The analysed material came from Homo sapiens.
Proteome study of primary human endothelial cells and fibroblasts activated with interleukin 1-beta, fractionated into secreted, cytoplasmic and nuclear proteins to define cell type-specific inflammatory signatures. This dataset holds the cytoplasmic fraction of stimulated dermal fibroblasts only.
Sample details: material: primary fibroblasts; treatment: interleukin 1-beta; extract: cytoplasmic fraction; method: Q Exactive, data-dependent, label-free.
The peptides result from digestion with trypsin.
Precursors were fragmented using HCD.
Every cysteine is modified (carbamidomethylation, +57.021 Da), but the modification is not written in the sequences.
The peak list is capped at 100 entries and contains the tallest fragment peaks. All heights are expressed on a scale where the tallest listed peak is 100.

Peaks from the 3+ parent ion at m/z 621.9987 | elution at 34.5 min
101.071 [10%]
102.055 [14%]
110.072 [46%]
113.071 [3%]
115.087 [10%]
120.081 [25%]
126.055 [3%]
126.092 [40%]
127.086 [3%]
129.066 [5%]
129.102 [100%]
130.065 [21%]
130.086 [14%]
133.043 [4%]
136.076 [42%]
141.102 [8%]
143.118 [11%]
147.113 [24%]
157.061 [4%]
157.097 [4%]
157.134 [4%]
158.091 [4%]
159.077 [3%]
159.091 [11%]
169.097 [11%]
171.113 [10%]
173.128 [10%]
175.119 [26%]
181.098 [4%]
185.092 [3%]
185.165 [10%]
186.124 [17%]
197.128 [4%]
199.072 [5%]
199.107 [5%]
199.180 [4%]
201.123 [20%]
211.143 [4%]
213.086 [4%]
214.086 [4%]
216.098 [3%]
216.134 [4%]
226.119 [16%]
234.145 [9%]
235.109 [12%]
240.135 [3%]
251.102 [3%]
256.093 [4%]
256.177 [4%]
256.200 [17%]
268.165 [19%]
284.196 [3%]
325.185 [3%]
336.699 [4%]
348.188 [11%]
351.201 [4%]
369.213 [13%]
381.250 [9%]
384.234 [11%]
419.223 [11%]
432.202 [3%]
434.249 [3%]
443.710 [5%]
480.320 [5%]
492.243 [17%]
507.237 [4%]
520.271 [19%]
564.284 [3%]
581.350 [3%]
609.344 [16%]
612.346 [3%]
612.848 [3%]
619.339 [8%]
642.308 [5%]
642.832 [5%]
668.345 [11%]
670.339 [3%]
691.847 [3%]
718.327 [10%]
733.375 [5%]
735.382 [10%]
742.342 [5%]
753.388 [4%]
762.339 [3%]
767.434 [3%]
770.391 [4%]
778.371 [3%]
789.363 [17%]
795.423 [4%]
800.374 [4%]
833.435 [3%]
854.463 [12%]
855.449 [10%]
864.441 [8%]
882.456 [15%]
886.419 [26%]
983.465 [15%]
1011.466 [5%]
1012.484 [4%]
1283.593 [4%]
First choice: [+42.0106]-TPKIVSGKDYNVTANSK
Est. probability: 0.85
Also possible: TPK[+42.0106]IVSGKDYNVTANSK 0.15
Localization is not certain.
Modifications: acetylation on the N-terminus
Precursor error: +0.3 ppm
Backbone bonds with an ion: 11 of 16
Protein match: L-lactate dehydrogenase A chain (LDHA, P00338)
Position in protein: 74-90
Order taken from the database: T1-K3, S6-K8, D9-Y10
Fragment annotation under the best match: [(129.102, "y1-H2O"), (130.086, "y1-NH3"), (136.076, "immonium Y"), (147.113, "y1"), (216.134, "y2-H2O"), (234.145, "y2"), (348.188, "y3"), (351.201, "b3-H2O"), (369.213, "b3"), (419.223, "y4"), (520.271, "y5"), (619.339, "y6"), (642.308, "y12++"), (691.847, "y13++"), (733.375, "y7"), (1011.466, "y9")]